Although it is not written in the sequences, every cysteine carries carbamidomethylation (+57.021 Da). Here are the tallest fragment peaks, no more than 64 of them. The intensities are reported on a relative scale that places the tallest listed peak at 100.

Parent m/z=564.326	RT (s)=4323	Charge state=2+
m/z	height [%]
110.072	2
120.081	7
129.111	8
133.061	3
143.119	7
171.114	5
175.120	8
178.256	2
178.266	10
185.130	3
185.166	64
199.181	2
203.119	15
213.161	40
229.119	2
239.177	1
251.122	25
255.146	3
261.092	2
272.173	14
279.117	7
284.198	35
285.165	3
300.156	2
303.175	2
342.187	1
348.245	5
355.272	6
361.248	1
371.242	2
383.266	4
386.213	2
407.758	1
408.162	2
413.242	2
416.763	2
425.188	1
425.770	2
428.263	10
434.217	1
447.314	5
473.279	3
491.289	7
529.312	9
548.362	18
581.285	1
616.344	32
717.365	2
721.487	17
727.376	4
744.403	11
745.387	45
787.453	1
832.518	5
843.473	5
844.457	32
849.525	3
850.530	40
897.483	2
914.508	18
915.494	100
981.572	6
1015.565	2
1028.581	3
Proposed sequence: VIAVQ[Deamidated]STGVPR, probability 99%
PTMs: deamidation on Q5; Formula: C49H86N14O16; Explained intensity: 63%; Cleavages seen: 10 of 10; From protein: Phosphate-specific transport system accessory protein PhoU (phoU, Q2KCV4); Location: 109-119; Measured neutral mass: 1126.637 Da; Order not shown by the fragments: none
Peak annotations: {"175.120": "y1", "272.173": "y2", "371.242": "y3", "428.263": "y4", "529.312": "y5", "616.344": "y6", "745.387": "y7", "844.457": "y8", "915.494": "y9", "1028.581": "y10", "213.161": "b2", "284.198": "b3", "383.266": "b4", "255.146": "y2-NH3", "727.376": "y7-H2O", "897.483": "y9-H2O", "185.166": "a2", "355.272": "a4", "143.119": "internal AV-CO", "171.114": "internal AV", "185.130": "internal IA", "229.119": "internal VQ[Deamidated]", "300.156": "internal AVQ[Deamidated]", "413.242": "internal IAVQ[Deamidated]"}

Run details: This sample is of Rhizobium etli CFN 42 origin. Protease for the digest: trypsin. Fragment spectra were generated by HCD and measured on LTQ.